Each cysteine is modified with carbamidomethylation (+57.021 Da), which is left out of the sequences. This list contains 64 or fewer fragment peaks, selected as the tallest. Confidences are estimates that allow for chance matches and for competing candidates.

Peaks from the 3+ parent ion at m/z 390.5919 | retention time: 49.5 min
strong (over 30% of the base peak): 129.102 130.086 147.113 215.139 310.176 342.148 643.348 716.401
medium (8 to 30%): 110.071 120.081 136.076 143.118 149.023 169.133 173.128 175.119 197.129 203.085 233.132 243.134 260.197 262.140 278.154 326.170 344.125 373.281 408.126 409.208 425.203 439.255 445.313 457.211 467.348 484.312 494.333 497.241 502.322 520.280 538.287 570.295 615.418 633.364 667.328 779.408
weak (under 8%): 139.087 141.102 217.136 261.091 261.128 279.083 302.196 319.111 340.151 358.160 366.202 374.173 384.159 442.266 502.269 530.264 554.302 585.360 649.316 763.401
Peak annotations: y1 at 147.113; y4 at 445.313; y6 at 615.418; b4 at 442.266; y1-H2O at 129.102; y1-NH3 at 130.086
First choice: KLAELGLGLKK (prob. 90%)
Modified residues: none; Mass error: -0.4 ppm; Matched intensity: 23%; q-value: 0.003; Precursor neutral mass: 1168.754 Da; Order not shown by the fragments: K1-E4, G6-L7, G8-K10

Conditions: For digestion, trypsin was used. Instrument | Orbitrap Exploris 480.